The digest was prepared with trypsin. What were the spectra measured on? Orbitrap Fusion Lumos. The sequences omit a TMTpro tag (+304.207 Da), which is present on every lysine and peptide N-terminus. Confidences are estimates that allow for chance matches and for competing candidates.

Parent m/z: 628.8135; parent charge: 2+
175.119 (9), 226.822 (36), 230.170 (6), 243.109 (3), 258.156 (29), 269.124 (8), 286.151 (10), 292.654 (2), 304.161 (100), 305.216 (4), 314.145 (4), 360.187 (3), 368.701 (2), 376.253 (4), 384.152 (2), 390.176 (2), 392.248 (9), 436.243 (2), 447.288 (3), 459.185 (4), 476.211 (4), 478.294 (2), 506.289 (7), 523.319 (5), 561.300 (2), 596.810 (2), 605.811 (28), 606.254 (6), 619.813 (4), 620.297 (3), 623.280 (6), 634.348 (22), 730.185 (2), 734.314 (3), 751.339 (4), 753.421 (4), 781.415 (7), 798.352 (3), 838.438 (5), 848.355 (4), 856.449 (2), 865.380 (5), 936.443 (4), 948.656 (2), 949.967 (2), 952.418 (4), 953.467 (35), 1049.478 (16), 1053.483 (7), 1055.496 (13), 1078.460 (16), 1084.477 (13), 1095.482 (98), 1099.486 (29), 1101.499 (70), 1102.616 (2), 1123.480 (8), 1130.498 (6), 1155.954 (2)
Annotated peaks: 175.119 is y1 +R, 304.161 is y2 +T(fo), 476.211 is y4 +GD, 623.280 is y5 +F, 751.339 is y6 +Q, 865.380 is y7 +N, 392.248 is b1 +S, 506.289 is b2 +N, 634.348 is b3 +Q, 781.415 is b4 +F, 838.438 is b5 +G, 953.467 is b6 +D, 286.151 is y2-H2O, 459.185 is y4-NH3, 606.254 is y5-NH3, 734.314 is y6-NH3, 848.355 is y7-NH3, 936.443 is b6-NH3, 478.294 is a2, 753.421 is a4, 619.813 is precursor-H2O^2, 620.297 is precursor-NH3^2, 390.176 is internal NQF, 305.216 is whole tag
Assignment: SNQFGDT(fo)R
Est. probability: 0.90
Next best: -
Elemental formula: C46[13C]7H82N14[15N]2O19 | Monoisotopic mass: 1255.6118 Da | Intensity explained: 38% | Cleavages seen: 7 of 7 | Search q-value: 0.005 | Neutral mass: 1255.612 Da